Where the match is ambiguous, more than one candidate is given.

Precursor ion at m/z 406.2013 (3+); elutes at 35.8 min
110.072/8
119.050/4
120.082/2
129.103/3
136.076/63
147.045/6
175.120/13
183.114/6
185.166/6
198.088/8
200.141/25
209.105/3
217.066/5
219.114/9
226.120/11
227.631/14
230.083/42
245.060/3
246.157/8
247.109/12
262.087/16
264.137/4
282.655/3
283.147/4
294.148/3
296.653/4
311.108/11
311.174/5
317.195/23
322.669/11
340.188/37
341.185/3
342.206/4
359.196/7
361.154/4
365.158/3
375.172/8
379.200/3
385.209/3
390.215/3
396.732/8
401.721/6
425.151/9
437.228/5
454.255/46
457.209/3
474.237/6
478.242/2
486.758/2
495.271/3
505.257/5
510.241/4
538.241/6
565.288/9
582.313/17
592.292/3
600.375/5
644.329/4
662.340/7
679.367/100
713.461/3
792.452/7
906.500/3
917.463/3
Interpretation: YM(ox)NLPQHAAR - very strong
Modified residues: oxidation on M2
Molecular formula: C52H81N17O15S
Calculated monoisotopic mass: 1215.5819 Da
Mass error: +0.2 ppm
Matched intensity: 69%
Backbone bonds with an ion: 8 of 9
Taxon: Caenorhabditis elegans
Measured neutral mass: 1215.582 Da
Ions assigned: 110.072 imm(H) | 136.076 imm(Y) | 175.120 y1 | 209.105 int(HA) | 226.120 int(PQ) | 227.631 y4++ | 246.157 y2 | 247.109 b2-CH4SO | 262.087 int(M(ox)N) | 283.147 y5-NH3++ | 311.108 b2 | 317.195 y3 | 340.188 y6++ | 361.154 b3-CH4SO | 375.172 int(M(ox)NL) | 396.732 y7++ | 425.151 b3 | 437.228 y4-NH3 | 454.255 y4 | 474.237 b4-CH4SO | 505.257 int(PQHAA) | 510.241 a4 | 538.241 b4 | 565.288 y5-NH3 | 582.313 y5 | 662.340 y6-NH3 | 679.367 y6 | 792.452 y7 | 906.500 y8

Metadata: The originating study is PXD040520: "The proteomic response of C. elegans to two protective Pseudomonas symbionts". The specimen is from Caenorhabditis elegans. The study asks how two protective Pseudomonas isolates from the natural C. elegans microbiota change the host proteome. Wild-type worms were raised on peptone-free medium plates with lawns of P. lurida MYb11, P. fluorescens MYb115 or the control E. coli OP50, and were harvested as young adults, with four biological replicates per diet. Recorded for this sample: material: whole body; genotype: wild type; treatment: Pseudomonas lurida MYb11; time: 12 h post L4 (young adult); medium: peptone-free medium plates. Protease: trypsin. Acquired on Orbitrap Fusion Lumos with HCD.